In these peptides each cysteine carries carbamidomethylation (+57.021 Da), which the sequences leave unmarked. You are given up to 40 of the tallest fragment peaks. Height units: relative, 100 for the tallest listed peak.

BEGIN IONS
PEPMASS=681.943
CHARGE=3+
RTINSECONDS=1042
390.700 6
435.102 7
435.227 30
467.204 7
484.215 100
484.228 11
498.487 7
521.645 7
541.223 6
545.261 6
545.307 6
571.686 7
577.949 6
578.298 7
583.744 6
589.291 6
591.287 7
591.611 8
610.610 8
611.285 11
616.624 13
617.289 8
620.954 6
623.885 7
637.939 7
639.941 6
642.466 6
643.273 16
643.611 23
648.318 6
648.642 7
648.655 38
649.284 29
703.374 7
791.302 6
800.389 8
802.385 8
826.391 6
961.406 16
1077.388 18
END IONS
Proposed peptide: unassigned

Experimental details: In terms of species, the sample is from Homo sapiens. Sample conditions: strain: HEK293T; material: cell lysate; extract: TiO2 phosphopeptide enrichment. The proteins underwent trypsin digestion.